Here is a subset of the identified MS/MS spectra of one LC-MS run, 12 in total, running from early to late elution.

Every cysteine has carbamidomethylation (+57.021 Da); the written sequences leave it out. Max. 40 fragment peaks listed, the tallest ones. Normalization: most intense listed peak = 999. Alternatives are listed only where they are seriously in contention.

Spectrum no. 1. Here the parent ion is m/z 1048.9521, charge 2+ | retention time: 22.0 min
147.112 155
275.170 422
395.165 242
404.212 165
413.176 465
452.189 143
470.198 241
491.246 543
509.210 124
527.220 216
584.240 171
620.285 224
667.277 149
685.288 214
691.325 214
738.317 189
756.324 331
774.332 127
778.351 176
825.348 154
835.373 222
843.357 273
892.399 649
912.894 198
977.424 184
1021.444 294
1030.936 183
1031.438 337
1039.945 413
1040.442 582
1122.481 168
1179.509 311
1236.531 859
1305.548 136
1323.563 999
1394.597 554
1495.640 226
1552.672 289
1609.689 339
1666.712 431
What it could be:
  GSGAGTGGGTASGGTEGGSAESEGAK (confidence 0.99)
Fragment ions: 147.112 y_1; 275.170 y_3; 404.212 y_4; 491.246 y_5; 620.285 y_6; 691.325 y_7; 778.351 y_8; 835.373 y_9; 892.399 y_10; 1021.444 y_11; 1122.481 y_12; 1179.509 y_13; 1236.531 y_14; 1323.563 y_15; 1394.597 y_16; 1495.640 y_17; 1552.672 y_18; 1609.689 y_19; 1666.712 y_20; 912.894 y_22²⁺; 774.332 b_11; 1305.548 y_15-H2O; 825.348 y_20-NH3²⁺; 413.176 b_6-H2O; 470.198 b_7-H2O; 527.220 b_8-H2O; 584.240 b_9-H2O; 685.288 b_10-H2O; 756.324 b_11-H2O; 843.357 b_12-H2O; 1039.945 parent-H2O²⁺; 1040.442 parent-NH3²⁺

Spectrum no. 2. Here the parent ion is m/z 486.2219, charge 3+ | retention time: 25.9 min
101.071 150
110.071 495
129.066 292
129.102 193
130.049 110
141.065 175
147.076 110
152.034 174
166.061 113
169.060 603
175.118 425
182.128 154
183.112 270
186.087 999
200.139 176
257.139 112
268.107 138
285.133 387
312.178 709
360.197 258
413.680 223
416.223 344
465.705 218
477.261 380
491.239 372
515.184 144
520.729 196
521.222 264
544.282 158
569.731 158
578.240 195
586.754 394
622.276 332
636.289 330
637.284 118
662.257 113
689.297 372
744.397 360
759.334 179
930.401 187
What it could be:
  GQVNQGNHMMGQR (confidence 0.99)
Fragment ions: 175.118 y_1; 360.197 y_3; 491.239 y_4; 622.276 y_5; 759.334 y_6; 930.401 y_8; 465.705 y_8²⁺; 586.754 y_10²⁺; 636.289 y_11²⁺; 186.087 b_2; 521.222 y_9-NH3²⁺; 578.240 y_10-NH3²⁺; 169.060 b_2-NH3; 101.071 immonium Q; 110.071 immonium H

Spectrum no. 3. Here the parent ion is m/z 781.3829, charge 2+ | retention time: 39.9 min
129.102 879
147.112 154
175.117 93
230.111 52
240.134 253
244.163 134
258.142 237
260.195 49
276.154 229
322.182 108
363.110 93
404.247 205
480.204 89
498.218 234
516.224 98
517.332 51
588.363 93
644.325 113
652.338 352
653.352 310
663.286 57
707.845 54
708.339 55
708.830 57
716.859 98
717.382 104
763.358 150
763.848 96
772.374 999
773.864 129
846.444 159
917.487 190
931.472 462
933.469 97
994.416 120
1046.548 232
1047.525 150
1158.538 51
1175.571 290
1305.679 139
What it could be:
  EEKEEAEEALKEK (confidence 0.99)
Fragment ions: 147.112 y_1; 276.154 y_2; 404.247 y_3; 517.332 y_4; 588.363 y_5; 846.444 y_7; 917.487 y_8; 1175.571 y_10; 652.338 y_11²⁺; 716.859 y_12²⁺; 516.224 b_4; 129.102 y_1-H2O; 258.142 y_2-H2O; 1158.538 y_10-NH3; 707.845 y_12-H2O²⁺; 498.218 b_4-H2O; 772.374 parent-H2O²⁺

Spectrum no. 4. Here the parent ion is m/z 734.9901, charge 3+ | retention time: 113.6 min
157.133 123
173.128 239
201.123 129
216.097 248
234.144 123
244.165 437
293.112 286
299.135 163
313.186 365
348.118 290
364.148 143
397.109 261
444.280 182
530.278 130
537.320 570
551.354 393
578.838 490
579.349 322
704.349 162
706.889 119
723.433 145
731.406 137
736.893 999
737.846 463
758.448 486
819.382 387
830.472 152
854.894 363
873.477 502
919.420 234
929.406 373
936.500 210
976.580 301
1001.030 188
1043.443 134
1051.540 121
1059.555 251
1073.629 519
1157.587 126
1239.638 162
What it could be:
  DSYEAYGQDDWN[Deamidated]GTRPSLK (confidence 0.90)
Fragment ions: 444.280 y_4; 758.448 y_7; 873.477 y_8; 1059.555 y_9; 530.278 y_9²⁺; 737.846 y_13²⁺; 819.382 y_14²⁺; 854.894 y_15²⁺; 919.420 y_16²⁺; 348.118 b_3-H2O; 364.148 internal YEA

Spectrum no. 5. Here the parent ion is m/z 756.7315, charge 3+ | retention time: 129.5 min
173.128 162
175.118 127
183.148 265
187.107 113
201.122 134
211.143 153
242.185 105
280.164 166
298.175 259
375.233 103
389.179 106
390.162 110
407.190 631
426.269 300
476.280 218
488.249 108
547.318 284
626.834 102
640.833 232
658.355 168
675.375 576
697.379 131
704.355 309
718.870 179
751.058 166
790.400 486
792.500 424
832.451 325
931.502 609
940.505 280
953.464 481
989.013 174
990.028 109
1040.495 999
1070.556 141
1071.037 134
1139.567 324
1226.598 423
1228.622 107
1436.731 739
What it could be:
  KYDPSLKPLSVSYDQATSLR (confidence 0.99)
Fragment ions: 175.118 y_1; 375.233 y_3; 476.280 y_4; 547.318 y_5; 675.375 y_6; 790.400 y_7; 953.464 y_8; 1040.495 y_9; 1139.567 y_10; 1226.598 y_11; 1436.731 y_13; 718.870 y_13²⁺; 931.502 y_17²⁺; 989.013 y_18²⁺; 407.190 b_3; 704.355 b_6; 832.451 b_7; 389.179 b_3-H2O; 390.162 b_3-NH3; 751.058 parent-NH3³⁺; 173.128 internal SL-CO; 183.148 internal PL-CO; 187.107 internal SV; 201.122 internal SL; 211.143 internal PL; 242.185 internal LK; 280.164 internal PSL-H2O; 298.175 internal PSL; 426.269 internal PSLK

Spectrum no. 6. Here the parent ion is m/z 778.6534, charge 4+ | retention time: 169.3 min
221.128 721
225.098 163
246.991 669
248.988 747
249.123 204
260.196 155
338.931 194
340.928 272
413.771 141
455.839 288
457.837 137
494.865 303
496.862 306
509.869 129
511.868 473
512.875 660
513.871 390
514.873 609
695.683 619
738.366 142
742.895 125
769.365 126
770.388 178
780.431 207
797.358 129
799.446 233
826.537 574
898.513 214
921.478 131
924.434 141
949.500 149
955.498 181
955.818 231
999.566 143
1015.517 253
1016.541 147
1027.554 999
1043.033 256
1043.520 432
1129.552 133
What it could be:
  TFPRPVTVEPM[Oxidation]DQLDDEEGLPEKLVIK (confidence 0.90)
Fragment ions: 260.196 y_2; 826.537 y_7; 413.771 y_7²⁺; 742.895 y_13²⁺; 695.683 y_18³⁺; 249.123 b_2; 799.446 b_7; 898.513 b_8; 1027.554 b_9; 221.128 a_2; 999.566 a_9

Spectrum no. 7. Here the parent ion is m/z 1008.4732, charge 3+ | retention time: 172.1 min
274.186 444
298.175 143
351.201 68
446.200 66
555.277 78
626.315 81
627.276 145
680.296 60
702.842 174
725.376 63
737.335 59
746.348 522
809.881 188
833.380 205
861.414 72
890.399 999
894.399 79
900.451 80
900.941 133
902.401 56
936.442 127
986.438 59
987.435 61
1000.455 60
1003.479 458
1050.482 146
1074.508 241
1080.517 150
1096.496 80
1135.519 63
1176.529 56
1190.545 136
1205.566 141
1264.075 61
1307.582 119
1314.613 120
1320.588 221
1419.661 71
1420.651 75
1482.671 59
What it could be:
  EAPVTQEAVN[Deamidated]GHGALEVDMALGSPEMDVR (confidence 0.90)
Fragment ions: 274.186 y_2; 746.348 y_6; 833.380 y_7; 890.399 y_8; 1003.479 y_9; 1074.508 y_10; 1205.566 y_11; 1320.588 y_12; 1419.661 y_13; 626.315 b_6; 1190.545 y_23-H2O²⁺; 737.335 b_7-H2O; 298.175 internal PVT; 555.277 internal PVTQE

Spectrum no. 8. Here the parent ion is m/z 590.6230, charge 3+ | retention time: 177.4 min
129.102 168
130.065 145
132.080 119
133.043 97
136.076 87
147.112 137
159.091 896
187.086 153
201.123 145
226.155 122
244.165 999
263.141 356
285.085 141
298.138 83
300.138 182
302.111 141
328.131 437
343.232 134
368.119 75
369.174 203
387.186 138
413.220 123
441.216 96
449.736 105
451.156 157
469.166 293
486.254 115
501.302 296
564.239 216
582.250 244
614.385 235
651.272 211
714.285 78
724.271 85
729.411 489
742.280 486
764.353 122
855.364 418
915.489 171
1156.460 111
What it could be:
  DDHTICLWDISAVPK (confidence 0.99)
Fragment ions: 147.112 y_1; 244.165 y_2; 343.232 y_3; 501.302 y_5; 614.385 y_6; 729.411 y_7; 915.489 y_8; 368.119 b_3; 469.166 b_4; 582.250 b_5; 742.280 b_6; 855.364 b_7; 1156.460 b_9; 129.102 y_1-H2O; 226.155 y_2-H2O; 449.736 y_8-NH3²⁺; 451.156 b_4-H2O; 564.239 b_5-H2O; 724.271 b_6-H2O; 714.285 a_6; 201.123 internal IS; 302.111 internal WD; 387.186 internal DISA; 133.043 immonium C(cam); 159.091 immonium W

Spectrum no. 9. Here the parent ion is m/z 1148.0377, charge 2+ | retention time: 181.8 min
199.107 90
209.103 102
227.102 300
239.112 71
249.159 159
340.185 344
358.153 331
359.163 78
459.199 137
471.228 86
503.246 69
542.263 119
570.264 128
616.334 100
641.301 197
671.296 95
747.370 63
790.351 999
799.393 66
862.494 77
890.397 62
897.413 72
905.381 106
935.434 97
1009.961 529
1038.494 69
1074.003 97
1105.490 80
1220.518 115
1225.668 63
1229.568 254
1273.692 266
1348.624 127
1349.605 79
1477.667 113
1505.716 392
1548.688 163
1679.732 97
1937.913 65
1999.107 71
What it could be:
  YLPELMAEKDSLDPSFTHAM (confidence 0.99)
Fragment ions: 358.153 y_3; 459.199 y_4; 790.351 y_7; 905.381 y_8; 1105.490 y_10; 1220.518 y_11; 1348.624 y_12; 1477.667 y_13; 1548.688 y_14; 1679.732 y_15; 1009.961 y_18²⁺; 503.246 b_4; 616.334 b_5; 747.370 b_6; 1505.716 b_13; 1937.913 b_17; 249.159 a_2; 199.107 internal PE-CO; 209.103 internal HA; 227.102 internal PE; 239.112 internal TH; 340.185 internal LPE; 471.228 internal PELM; 542.263 internal PELMA; 570.264 internal PSFTH; 641.301 internal PSFTHA

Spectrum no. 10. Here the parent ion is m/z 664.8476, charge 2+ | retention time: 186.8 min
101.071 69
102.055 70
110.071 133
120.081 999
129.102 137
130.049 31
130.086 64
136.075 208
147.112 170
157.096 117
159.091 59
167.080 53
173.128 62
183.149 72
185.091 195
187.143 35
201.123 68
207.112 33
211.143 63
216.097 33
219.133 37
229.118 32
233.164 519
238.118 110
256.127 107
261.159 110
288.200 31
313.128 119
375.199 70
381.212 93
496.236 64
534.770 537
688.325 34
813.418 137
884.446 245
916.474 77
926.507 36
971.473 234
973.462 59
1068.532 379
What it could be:
  FLPSAFGLDSFK (confidence 0.99)
Fragment ions: 147.112 y_1; 381.212 y_3; 496.236 y_4; 813.418 y_7; 884.446 y_8; 971.473 y_9; 1068.532 y_10; 534.770 y_10²⁺; 261.159 b_2; 129.102 y_1-H2O; 130.086 y_1-NH3; 233.164 a_2; 157.096 internal PS-CO; 167.080 internal PS-H2O; 183.149 internal LP-CO; 185.091 internal PS; 201.123 internal LD-CO; 211.143 internal LP; 229.118 internal LD; 238.118 internal PSA-H2O; 256.127 internal PSA; 120.081 immonium F

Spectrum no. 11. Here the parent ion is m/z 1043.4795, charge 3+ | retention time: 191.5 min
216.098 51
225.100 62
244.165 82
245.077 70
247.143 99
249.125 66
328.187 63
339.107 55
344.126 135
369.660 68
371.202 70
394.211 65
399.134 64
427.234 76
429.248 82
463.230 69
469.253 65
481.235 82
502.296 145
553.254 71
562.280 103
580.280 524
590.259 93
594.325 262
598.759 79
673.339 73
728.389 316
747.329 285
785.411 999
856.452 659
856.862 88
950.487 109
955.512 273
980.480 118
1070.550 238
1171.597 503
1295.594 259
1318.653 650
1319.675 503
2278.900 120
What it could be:
  SQHNLPMDCLVDEDGVFTDVAGPELQNK (confidence 0.90)
Fragment ions: 502.296 y_4; 728.389 y_6; 785.411 y_7; 856.452 y_8; 955.512 y_9; 1070.550 y_10; 1171.597 y_11; 1318.653 y_12; 216.098 b_2; 580.280 b_5; 598.759 b_10²⁺; 1295.594 b_11; 371.202 y_3-H2O; 469.253 y_9-H2O²⁺; 225.100 b_4-H2O²⁺; 562.280 b_5-H2O; 590.259 b_10-NH3²⁺; 245.077 internal DE; 247.143 internal VF; 328.187 internal LVD; 344.126 internal PMD

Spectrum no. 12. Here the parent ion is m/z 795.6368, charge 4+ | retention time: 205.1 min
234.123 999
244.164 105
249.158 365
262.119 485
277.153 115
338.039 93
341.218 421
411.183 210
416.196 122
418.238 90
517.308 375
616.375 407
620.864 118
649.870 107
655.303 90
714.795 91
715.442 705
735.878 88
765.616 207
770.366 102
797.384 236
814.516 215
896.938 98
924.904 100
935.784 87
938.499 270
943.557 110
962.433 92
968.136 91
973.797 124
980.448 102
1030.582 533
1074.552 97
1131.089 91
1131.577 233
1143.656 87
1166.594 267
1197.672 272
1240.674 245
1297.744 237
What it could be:
  NFNTDEQALEDHFSSFGPISEVVVVKDR (confidence 0.90)
Fragment ions: 418.238 y_3; 517.308 y_4; 616.375 y_5; 715.442 y_6; 814.516 y_7; 943.557 y_8; 1030.582 y_9; 1143.656 y_10; 620.864 y_11²⁺; 1297.744 y_12; 262.119 b_2; 234.123 a_2

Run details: The biological material was derived from Homo sapiens. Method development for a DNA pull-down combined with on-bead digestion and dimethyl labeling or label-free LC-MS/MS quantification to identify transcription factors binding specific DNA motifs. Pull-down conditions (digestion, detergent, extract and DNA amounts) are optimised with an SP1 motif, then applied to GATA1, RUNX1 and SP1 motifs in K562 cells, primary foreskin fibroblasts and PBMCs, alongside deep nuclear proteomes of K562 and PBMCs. The sample: strain: K562; treatment: none (nuclear proteome); extract: nuclear extract, FASP digest; method: label-free, UPS2 spike-in. The spectra were recorded with HCD fragmentation.